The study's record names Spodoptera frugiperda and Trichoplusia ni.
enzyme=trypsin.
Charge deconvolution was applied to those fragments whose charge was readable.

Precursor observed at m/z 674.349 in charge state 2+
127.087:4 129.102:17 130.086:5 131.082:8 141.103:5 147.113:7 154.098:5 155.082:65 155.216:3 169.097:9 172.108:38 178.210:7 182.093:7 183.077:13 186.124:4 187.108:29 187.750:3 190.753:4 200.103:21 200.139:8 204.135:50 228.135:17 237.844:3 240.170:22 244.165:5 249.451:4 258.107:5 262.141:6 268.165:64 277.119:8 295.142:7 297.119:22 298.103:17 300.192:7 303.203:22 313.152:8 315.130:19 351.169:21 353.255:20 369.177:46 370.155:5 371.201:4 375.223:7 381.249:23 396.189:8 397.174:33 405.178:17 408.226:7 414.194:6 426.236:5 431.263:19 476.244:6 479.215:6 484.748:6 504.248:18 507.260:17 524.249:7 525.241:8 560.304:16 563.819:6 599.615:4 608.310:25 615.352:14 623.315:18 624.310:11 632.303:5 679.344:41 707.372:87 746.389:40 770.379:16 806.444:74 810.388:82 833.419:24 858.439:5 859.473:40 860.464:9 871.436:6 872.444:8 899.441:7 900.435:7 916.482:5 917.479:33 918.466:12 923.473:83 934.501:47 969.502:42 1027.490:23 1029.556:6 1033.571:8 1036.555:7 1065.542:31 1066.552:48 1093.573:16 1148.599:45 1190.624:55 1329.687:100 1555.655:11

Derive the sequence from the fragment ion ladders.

The precursor is at m/z 674.349, its charge is 2+, and its neutral mass is 1346.683 Da.

The y ions, taken from the C-terminus, build up from water plus a proton (19.018):
y1 147.113: +128.095 = K
y2 204.135: +57.022 = G
y3 303.203: +99.068 = V
y4 431.263: +128.060 = Q
y5 560.304: +129.041 = E
y6 707.372: +147.068 = F
y7 806.444: +99.072 = V
y8 934.501: +128.057 = Q
y9 1033.571: +99.070 = V
y10 1148.599: +115.028 = D
Delta mass, final y ion to intact peptide (MH+): 199.09 = perhaps A + Q (order unknown)

b fragments, read from the N-terminus, starting with one proton (1.007):
b2 200.103: +199.096 = perhaps A + Q (order unknown)
b3 315.130: +115.027 = D
b4 414.194: +99.064 = V

From these steps alone: <gap 199.096>DVQVFEQVGK.

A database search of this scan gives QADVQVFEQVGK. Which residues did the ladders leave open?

199.096 Da is QA, whose residues add up to 199.096.
The whole peptide comes to 1346.683 Da, against 1346.683 measured.

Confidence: 0.99
Assignments:
m/z 129.102: y1-H2O
m/z 130.086: y1-NH3
m/z 147.113: y1
m/z 172.108: a2
m/z 182.093: b2-H2O
m/z 183.077: b2-NH3
m/z 186.124: y2-H2O
m/z 187.108: y2-NH3
m/z 200.103: b2
m/z 204.135: y2
m/z 297.119: b3-H2O
m/z 298.103: b3-NH3
m/z 303.203: y3
m/z 315.130: b3
m/z 396.189: b4-H2O
m/z 397.174: b4-NH3
m/z 405.178: FEQ internal
m/z 414.194: b4
m/z 431.263: y4
m/z 504.248: QVFE internal
m/z 524.249: b5-H2O
m/z 560.304: y5
m/z 623.315: b6-H2O
m/z 707.372: y6
m/z 770.379: b7-H2O
m/z 806.444: y7
m/z 916.482: y8-H2O
m/z 917.479: y8-NH3
m/z 934.501: y8
m/z 1027.490: b9-H2O
m/z 1033.571: y9
m/z 1148.599: y10